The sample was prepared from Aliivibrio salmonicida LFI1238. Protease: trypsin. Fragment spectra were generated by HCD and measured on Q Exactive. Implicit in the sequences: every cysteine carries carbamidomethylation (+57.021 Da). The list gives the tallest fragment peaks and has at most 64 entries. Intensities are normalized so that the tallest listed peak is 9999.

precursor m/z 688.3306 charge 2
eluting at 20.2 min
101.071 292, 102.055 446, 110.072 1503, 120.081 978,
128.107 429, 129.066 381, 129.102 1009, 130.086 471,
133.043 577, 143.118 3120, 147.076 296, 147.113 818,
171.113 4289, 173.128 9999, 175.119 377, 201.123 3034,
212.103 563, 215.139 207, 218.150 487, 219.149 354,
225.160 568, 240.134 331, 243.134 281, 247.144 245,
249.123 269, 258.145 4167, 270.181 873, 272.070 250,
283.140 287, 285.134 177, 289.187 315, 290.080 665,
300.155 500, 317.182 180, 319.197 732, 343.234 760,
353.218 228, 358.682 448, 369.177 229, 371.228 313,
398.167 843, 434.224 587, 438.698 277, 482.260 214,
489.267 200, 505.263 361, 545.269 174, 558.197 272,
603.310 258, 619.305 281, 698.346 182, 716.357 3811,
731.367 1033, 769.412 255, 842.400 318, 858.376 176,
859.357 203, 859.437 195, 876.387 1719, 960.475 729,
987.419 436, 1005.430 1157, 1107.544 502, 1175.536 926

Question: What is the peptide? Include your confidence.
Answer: SIGLECPNADTAK (confidence 99%)

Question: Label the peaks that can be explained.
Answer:
- 102.055: imm(E)
- 129.102: y1-H2O
- 130.086: y1-NH3
- 133.043: imm(C(cam))
- 147.113: y1
- 173.128: a2
- 201.123: b2
- 212.103: PN internal
- 215.139: LE-CO internal
- 218.150: y2
- 240.134: b3-H2O
- 243.134: LE internal
- 258.145: b3
- 272.070: EC-H2O internal
- 283.140: PNA internal
- 290.080: EC internal
- 300.155: GLE internal
- 319.197: y3
- 343.234: a4
- 353.218: b4-H2O
- 358.682: y7++
- 371.228: b4
- 398.167: PNAD internal
- 434.224: y4
- 438.698: y8++
- 482.260: b5-H2O
- 505.263: y5
- 619.305: y6
- 698.346: y7-H2O
- 716.357: y7
- 858.376: y8-H2O
- 859.357: y8-NH3
- 876.387: y8
- 987.419: y9-H2O
- 1005.430: y9
- 1175.536: y11
Apparently also in the isolation window: VAVFTQGANAEAAK (2+), giving b2 171.113, b3 270.181, y3 289.187, y5 489.267, y6 603.310, y8 731.367, y10 960.475, y11 1107.544